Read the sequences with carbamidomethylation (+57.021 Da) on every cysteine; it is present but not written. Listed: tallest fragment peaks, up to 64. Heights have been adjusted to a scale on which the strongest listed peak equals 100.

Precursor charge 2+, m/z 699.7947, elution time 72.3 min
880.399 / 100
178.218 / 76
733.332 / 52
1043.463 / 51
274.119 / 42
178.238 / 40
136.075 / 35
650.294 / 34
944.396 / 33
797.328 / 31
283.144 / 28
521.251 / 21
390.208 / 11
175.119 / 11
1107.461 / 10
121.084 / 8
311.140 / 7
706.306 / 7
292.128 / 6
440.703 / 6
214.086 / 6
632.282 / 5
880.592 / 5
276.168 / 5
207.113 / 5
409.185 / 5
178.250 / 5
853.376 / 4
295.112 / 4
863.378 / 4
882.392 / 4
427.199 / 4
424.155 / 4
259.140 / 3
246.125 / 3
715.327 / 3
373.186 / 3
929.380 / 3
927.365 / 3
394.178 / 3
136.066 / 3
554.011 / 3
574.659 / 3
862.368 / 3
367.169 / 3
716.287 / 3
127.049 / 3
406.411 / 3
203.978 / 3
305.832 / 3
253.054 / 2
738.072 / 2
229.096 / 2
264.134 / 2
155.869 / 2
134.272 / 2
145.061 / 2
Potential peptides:
1. GSFYFM(+15.99)EMNTR (prob. 99%)
Modified residues: oxidation on M6; Chemical formula: C61H87N15O19S2; Explained intensity: 64%; Observed mass: 1397.575 Da
Peak identities:
880.399 / 100 (y7-CH4SO)
178.218 / 76 (unknown)
733.332 / 52 (y6-CH4SO)
1043.463 / 51 (y8-CH4SO)
274.119 / 42 (b3-H2O)
178.238 / 40 (unknown)
136.075 / 35 (imm(Y))
650.294 / 34 (y5)
944.396 / 33 (y7)
797.328 / 31 (y6)
283.144 / 28 (unknown)
521.251 / 21 (y4)
390.208 / 11 (y3)
175.119 / 11 (y1)
1107.461 / 10 (y8)
121.084 / 8 (unknown)
311.140 / 7 (unknown)
706.306 / 7 (unknown)
292.128 / 6 (b3)
440.703 / 6 (unknown)
214.086 / 6 (unknown)
632.282 / 5 (y5-H2O)
880.592 / 5 (unknown)
276.168 / 5 (y2)
207.113 / 5 (unknown)
409.185 / 5 (unknown)
178.250 / 5 (unknown)
853.376 / 4 (unknown)
295.112 / 4 (unknown)
863.378 / 4 (unknown)
882.392 / 4 (unknown)
427.199 / 4 (unknown)
424.155 / 4 (int FM(+15.99)E)
259.140 / 3 (y2-NH3)
246.125 / 3 (unknown)
715.327 / 3 (unknown)
373.186 / 3 (y3-NH3)
929.380 / 3 (unknown)
927.365 / 3 (y7-NH3)
394.178 / 3 (unknown)
136.066 / 3 (unknown)
554.011 / 3 (unknown)
574.659 / 3 (unknown)
862.368 / 3 (unknown)
367.169 / 3 (unknown)
716.287 / 3 (unknown)
127.049 / 3 (b2-H2O)
406.411 / 3 (unknown)
203.978 / 3 (unknown)
305.832 / 3 (unknown)
253.054 / 2 (unknown)
738.072 / 2 (unknown)
229.096 / 2 (unknown)
264.134 / 2 (a3)
155.869 / 2 (unknown)
134.272 / 2 (unknown)
145.061 / 2 (b2)

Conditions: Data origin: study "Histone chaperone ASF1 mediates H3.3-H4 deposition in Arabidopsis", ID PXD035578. Sample source (organism): Arabidopsis thaliana. Recorded for this sample: strain: Col-0; method: IP-MS, 140 min gradient, Orbitrap. Proteins were digested with trypsin. Fragmentation technique: HCD.